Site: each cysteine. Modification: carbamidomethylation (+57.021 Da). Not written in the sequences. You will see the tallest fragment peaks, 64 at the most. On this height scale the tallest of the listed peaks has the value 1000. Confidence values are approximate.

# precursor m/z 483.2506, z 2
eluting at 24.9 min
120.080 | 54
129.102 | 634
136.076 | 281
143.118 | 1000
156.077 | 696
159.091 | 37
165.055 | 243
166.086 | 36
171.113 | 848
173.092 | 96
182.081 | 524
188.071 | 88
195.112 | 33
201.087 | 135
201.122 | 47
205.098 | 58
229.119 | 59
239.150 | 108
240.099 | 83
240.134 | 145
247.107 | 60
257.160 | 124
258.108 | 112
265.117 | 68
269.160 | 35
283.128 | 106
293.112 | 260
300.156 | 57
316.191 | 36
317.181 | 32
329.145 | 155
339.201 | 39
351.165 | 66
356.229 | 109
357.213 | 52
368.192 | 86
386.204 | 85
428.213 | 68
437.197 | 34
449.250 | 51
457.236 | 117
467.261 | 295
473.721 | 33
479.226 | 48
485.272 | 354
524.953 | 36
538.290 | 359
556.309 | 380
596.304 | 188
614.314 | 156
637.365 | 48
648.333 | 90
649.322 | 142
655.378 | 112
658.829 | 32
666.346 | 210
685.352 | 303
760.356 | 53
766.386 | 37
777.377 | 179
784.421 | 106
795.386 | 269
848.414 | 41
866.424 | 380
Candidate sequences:
- VAEQKVEY - 0.99
Modifications: none | Calculated monoisotopic mass: 964.4866 Da | Source protein: Eukaryotic translation initiation factor 4 gamma 1 (EIF4G1, Q04637) | Location: 1417-1424 | Observed mass: 964.487 Da | Residues whose order the peaks leave open: none
Annotation:
y1	182.08
y4	538.29
y5	666.35
y6	795.39
y7	866.42
b2	171.11
b3	300.16
b4	428.21
b5	556.31
b6	655.38
b7	784.42
y2-18	293.11
y5-18	648.33
y5-17	649.32
y6-18	777.38
y7-18	848.41
b6-18	637.37
a2	143.12
int(AE-28)	173.09
int(AE)	201.09
int(VE-28)	201.12
int(VE)	229.12
int(EQ-18)	240.10
int(QK)	257.16
int(EQ)	258.11
int(AEQ)	329.15
int(KVE-18)	339.20
int(QKV)	356.23
int(KVE)	357.21
int(EQK-18)	368.19
int(EQK)	386.20
int(EQKV)	485.27
immonium Y	136.08

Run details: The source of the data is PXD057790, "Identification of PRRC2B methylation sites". organism=Homo sapiens. Sample details: strain: HEK 293T; extract: chymotrypsin digest. Digestion of the proteins employed chymotrypsin. The fragmentation method was HCD, and the measurements were made on Q Exactive.